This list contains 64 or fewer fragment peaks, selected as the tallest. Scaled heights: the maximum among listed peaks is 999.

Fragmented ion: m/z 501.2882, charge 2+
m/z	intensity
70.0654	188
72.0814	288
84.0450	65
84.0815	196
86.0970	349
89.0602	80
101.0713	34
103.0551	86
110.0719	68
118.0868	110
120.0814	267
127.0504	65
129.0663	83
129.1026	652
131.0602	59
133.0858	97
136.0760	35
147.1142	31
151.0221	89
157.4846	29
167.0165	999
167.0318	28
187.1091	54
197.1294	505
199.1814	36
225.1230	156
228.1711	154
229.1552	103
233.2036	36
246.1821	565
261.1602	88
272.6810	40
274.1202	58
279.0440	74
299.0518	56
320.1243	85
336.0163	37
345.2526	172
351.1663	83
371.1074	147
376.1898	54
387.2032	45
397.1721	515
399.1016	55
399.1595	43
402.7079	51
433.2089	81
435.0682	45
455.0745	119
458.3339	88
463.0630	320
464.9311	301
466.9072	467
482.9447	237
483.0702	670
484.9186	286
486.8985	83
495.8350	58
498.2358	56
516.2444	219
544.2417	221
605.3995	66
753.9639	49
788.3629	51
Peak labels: [(72.0814, "imm(V)"), (84.0450, "a1"), (84.0815, "imm(K-NH3)"), (86.0970, "imm(L/I)"), (101.0713, "imm(Q)"), (118.0868, "y1"), (120.0814, "imm(F)"), (197.1294, "a2"), (225.1230, "b2"), (228.1711, "y2-H2O"), (229.1552, "y2-NH3"), (246.1821, "y2"), (320.1243, "int(GDF)"), (345.2526, "y3"), (376.1898, "int(DFL)"), (397.1721, "b4"), (433.2089, "int(IGDF)"), (458.3339, "y4"), (516.2444, "a5"), (544.2417, "b5"), (605.3995, "y5")]
Putative IDs:
1) [Gln->pyro-Glu]-QIGDFLVKV [near certain]
Theoretical neutral mass: 1000.5593 Da | Bond coverage: 6 of 8 | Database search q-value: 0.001 | Observed mass: 1000.562 Da

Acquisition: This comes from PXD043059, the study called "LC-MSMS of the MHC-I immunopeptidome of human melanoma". The origin of the sample is Homo sapiens. Experimental condition: extract: MHC class I immunoprecipitated peptides. The peptides were analyzed without enzymatic digestion. Analysis was carried out on orbitrap.